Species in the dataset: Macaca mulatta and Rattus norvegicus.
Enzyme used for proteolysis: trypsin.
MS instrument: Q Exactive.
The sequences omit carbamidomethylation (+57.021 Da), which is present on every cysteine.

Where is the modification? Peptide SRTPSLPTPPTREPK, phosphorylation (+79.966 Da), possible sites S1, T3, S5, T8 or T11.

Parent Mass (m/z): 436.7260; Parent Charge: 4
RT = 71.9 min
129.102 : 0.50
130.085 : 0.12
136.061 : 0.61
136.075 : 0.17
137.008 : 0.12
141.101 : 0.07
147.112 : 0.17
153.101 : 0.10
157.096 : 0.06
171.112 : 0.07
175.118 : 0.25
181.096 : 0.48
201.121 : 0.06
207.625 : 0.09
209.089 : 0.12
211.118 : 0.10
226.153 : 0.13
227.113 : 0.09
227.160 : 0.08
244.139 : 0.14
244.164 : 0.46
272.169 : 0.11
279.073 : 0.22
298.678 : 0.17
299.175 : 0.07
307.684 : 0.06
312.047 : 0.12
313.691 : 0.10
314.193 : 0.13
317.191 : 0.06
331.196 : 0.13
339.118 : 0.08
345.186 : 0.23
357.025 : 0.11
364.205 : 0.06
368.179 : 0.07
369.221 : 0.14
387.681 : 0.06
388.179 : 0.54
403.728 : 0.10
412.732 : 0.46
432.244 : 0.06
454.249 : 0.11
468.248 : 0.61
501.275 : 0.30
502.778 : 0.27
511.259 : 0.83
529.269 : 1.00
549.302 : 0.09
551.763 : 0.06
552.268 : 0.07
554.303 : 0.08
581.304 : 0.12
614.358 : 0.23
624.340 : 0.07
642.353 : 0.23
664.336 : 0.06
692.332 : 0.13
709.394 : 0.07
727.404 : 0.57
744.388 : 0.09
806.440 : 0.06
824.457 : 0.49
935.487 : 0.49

Site assignment: T8 (SRTPSLPT(+79.97)PPTREPK). Evidence: y9³⁺ at 368.179, b5 at 529.269 and b6 at 642.353. Fits T8. Does not fit S5. Placement on T8 fits y7²⁺ at 412.732, y6 at 727.404 and y7 at 824.457; placement on T11 does not. T8 accounts for b3 at 345.186, b5 at 529.269 and b6 at 642.353, which T3 cannot do.

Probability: 0.99
Fragment annotation:
m/z 129.102: y1-H2O
m/z 130.085: y1-NH3
m/z 147.112: y1
m/z 201.121: SL internal
m/z 226.153: y2-H2O
m/z 227.113: b2-NH3
m/z 244.139: b2
m/z 244.164: y2
m/z 279.073: PT(+79.97) internal
m/z 317.191: a3
m/z 345.186: b3
m/z 364.205: y6²⁺
m/z 368.179: y9³⁺
m/z 403.728: y7-H2O²⁺
m/z 412.732: y7²⁺
m/z 454.249: y8-H3PO4²⁺
m/z 501.275: a5
m/z 502.778: y9-H3PO4²⁺
m/z 511.259: b5-H2O
m/z 529.269: b5
m/z 551.763: y9²⁺
m/z 552.268: y9²⁺+i
m/z 581.304: PPTRE internal
m/z 614.358: a6
m/z 624.340: b6-H2O
m/z 642.353: b6
m/z 709.394: y6-H2O
m/z 727.404: y6
m/z 806.440: y7-H2O
m/z 824.457: y7